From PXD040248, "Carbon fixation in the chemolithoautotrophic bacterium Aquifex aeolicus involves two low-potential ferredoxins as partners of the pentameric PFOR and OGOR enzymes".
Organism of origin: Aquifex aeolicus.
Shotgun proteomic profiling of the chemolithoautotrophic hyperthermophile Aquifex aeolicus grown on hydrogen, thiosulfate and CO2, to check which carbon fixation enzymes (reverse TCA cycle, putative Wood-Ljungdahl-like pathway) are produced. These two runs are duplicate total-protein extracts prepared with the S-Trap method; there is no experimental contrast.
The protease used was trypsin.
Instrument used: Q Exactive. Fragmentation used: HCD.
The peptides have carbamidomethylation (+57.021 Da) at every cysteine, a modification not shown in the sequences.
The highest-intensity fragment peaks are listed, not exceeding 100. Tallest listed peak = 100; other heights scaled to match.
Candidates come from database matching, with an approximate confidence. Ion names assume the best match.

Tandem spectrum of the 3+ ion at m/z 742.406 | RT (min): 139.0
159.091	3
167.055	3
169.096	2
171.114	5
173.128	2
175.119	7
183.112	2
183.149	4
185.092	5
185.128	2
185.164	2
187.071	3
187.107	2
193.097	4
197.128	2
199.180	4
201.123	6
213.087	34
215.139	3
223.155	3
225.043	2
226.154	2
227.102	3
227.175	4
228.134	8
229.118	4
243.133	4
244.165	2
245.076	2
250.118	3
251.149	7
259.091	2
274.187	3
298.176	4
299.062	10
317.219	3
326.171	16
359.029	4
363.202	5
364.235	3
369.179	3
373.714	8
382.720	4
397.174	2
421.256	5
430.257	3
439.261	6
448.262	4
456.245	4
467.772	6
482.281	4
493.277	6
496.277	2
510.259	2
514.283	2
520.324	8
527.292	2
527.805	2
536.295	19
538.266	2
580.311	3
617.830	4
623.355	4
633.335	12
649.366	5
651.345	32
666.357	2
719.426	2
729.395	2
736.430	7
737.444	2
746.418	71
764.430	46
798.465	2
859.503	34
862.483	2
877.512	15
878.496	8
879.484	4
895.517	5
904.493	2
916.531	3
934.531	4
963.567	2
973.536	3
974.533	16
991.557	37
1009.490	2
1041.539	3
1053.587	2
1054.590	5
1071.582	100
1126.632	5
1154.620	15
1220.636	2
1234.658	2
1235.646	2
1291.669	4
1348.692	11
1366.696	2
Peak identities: 175.12 = y1 +R | 274.19 = y2 +V | 421.26 = y3 +F | 520.32 = y4 +V | 649.37 = y5 +E | 746.42 = y6 +P | 373.71 = y6^2+ | 859.50 = y7 +L | 430.26 = y7^2+ | 974.53 = y8 +D | 1071.58 = y9 +P | 536.30 = y9^2+ | 1234.66 = y10 +Y | 617.83 = y10^2+ | 1291.67 = y11 +G | 1348.69 = y12 +G | 251.15 = b2 +HI | 364.24 = b3 +L | 493.28 = b4 +E | 580.31 = b5 +S | 651.35 = b6 +A | 764.43 = b7 +I | 382.72 = b7^2+ | 877.51 = b8 +L | 439.26 = b8^2+ | 934.53 = b9 +G | 467.77 = b9^2+ | 991.56 = b10 +G | 496.28 = b10^2+ | 1154.62 = b11 +Y | 1366.70 = b13 +PD | 729.40 = y6-17 | 527.29 = y9-18^2+ | 633.34 = b6-18 | 916.53 = b9-18 | 973.54 = b10-18 | 223.16 = a2 | 623.36 = a6 | 736.43 = a7 | 963.57 = a10 | 1126.63 = a11 | 171.11 = int(LG) | 185.09 = int(PD-28) | 185.13 = int(AI) | 199.18 = int(IL-28) | 201.12 = int(DL-28) | 213.09 = int(PD) | 215.14 = int(LE-28) | 227.10 = int(PE) | 227.18 = int(IL) | 228.13 = int(LGG) | 229.12 = int(DL) | 243.13 = int(LE) | 326.17 = int(PDL)
Match: HILESAILGGYPDLPEVFVR - firm, 99%
Mods: none; Elemental formula: C104H161N25O29; Calculated monoisotopic mass: 2224.1892 Da; Bonds covered: 18 of 19; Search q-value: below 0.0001; Organism: Aquifex aeolicus; Measured neutral mass: 2224.196 Da; Order not fixed by the main ion series: H1-I2